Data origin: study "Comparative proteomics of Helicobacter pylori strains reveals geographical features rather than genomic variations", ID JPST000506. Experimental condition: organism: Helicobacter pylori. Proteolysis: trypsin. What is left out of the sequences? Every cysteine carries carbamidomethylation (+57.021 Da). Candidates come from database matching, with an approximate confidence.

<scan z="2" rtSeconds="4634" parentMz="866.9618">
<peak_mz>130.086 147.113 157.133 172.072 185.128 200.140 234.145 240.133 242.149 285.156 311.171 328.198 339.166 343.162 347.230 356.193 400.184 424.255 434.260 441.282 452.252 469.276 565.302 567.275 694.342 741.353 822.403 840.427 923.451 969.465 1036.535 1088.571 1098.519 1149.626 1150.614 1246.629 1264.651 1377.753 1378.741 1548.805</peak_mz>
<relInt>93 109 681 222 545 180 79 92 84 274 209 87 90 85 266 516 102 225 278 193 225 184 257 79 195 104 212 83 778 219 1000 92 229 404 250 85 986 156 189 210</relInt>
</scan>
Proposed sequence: ALGNIDILTQEMSSLK (confidence 99%)
Modifications: none | Precursor error: +0.8 ppm | Cleavages seen: 13 of 15 | Order taken from the database: A1-L2, S14-L15
Fragment ions:
130.086: y1-NH3
147.113: y1
157.133: a2
172.072: internal GN
185.128: b2
242.149: b3
285.156: internal LGN
328.198: a4
339.166: b4-NH3
343.162: internal NID
347.230: y3
356.193: b4
400.184: internal GNID
434.260: y4
441.282: a5
452.252: b5-NH3
469.276: b5
565.302: y5
567.275: b6-NH3
694.342: y6
822.403: y7
923.451: y8
1036.535: y9
1149.626: y10
1150.614: b11-H2O
1246.629: y11-H2O
1264.651: y11
1548.805: y14